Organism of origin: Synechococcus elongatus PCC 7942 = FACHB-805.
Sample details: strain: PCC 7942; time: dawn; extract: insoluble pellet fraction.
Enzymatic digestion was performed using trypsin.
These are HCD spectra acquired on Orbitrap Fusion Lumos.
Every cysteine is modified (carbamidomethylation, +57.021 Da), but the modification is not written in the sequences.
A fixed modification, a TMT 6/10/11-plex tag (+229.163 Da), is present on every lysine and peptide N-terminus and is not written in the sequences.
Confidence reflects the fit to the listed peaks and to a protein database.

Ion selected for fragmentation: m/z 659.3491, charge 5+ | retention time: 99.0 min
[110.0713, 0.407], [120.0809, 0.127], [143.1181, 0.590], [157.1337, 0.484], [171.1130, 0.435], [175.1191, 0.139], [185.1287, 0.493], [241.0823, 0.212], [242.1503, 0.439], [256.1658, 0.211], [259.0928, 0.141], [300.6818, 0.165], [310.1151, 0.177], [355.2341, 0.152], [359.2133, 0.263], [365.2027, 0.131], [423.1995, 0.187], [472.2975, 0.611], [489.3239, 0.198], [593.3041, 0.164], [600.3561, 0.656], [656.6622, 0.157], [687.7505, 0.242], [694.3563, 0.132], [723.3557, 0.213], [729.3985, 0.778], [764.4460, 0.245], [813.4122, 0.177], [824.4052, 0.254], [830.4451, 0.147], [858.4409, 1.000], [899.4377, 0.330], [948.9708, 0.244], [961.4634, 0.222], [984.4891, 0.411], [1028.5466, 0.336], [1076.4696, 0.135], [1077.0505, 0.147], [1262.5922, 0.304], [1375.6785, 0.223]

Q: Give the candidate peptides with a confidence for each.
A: EIQEELGIAIAVGDHLISVDHTYTHFR
ID confidence: 99%

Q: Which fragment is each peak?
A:
b5+	858.4409
b4+	729.3985
b3+	600.3561
b2+	472.2975
internal-LG-CO	143.1181
internal-IA	185.1287
internal-IA-CO	157.1337
internal-IQ	242.1503
internal-LG	171.1130
y17++	984.4891
immonium H	110.0713
b7+	1028.5466
y15++	899.4377
y10+	1262.5922
b1+	359.2133
y6+	824.4052
y16++	948.9708
y11+	1375.6785
y7+	961.4634
y5+	723.3557
internal-EE-H2O	241.0823
internal-AIA	256.1658
internal-GDHL	423.1995
y13++	813.4122
internal-GDH	310.1151
y17+++	656.6622
internal-LGIA	355.2341
a5+	830.4451
internal-EE	259.0928
y1+	175.1191
y18+++	694.3563
immonium F	120.0809

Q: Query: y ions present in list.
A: y1, y5, y6, y7, y10, y11, y13, y15, y16, y17 and y18.